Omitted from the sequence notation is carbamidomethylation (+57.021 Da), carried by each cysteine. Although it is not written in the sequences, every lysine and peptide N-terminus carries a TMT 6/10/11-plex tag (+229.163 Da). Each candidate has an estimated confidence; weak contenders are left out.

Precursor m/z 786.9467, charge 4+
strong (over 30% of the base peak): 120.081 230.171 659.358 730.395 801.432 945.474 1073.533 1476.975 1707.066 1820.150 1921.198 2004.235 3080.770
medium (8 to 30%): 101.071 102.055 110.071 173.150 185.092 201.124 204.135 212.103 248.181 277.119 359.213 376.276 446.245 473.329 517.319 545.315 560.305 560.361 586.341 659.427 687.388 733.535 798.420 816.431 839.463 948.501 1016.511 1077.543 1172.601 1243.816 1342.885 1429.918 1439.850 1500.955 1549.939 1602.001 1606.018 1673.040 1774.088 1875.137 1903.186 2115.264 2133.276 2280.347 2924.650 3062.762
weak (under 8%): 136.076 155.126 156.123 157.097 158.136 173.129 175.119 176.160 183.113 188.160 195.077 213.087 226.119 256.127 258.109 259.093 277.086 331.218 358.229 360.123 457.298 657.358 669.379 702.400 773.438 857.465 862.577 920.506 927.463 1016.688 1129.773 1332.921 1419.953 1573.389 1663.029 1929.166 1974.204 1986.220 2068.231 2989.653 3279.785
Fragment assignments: 376.276 y1 +K, 733.535 y2 +K, 862.577 y3 +E, 1332.921 y5 +KL, 1419.953 y6 +S, 1476.975 y7 +G, 1606.018 y8 +E, 1707.066 y9 +T, 1820.150 y10 +L, 1921.198 y11 +T, 2068.231 y12 +M[Oxidation], 359.213 b1 +E, 446.245 b2 +S, 545.315 b3 +V, 659.358 b4 +N, 730.395 b5 +A, 801.432 b6 +A, 948.501 b7 +F, 1077.543 b8 +E, 1903.186 y11-H2O, 2004.235 y12-CH4SO, 2133.276 y13-CH4SO, 2280.347 y14-CH4SO, 331.218 a1, 517.319 a3, 702.400 a5, 773.438 a6, 920.506 a7, 277.086 internal EM[Oxidation], 277.119 internal FE, 102.055 Imm-E, 120.081 Imm-F, 230.171 whole tag
Top candidate: ESVNAAFEM[Oxidation]TLTEGSKLEKK (confidence 0.99)
Molecular formula: C127[13C]16H238N28[15N]4O43S
Monoisotopic mass: 3143.7559 Da
Precursor error: +0.6 ppm
From protein: Enoyl-CoA hydratase, mitochondrial (ECHS1, P30084)
Species: Homo sapiens
Observed mass: 3143.758 Da
Order not shown by the fragments: K16-L17

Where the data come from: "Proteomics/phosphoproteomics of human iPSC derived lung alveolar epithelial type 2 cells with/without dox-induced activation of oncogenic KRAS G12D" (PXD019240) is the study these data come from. The sample comes from Homo sapiens. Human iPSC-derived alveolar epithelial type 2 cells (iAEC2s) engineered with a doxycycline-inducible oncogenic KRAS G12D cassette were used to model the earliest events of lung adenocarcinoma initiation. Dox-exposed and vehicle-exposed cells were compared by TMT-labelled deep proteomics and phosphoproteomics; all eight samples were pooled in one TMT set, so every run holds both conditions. The sample: strain: iPSC line with NKX2-1 GFP and SFTPC tdTomato reporters; material: iPSC-derived alveolar epithelial type 2 cells; genotype: doxycycline-inducible KRAS G12D in AAVS1; extract: whole proteome; tmt mix: doxycycline vs vehicle. Peptides were produced with trypsin as the protease. Note that the instrument was Q Exactive HF-X. Peaks come from MaxQuant's processed lists, in which most multiply charged fragments are given as 1+.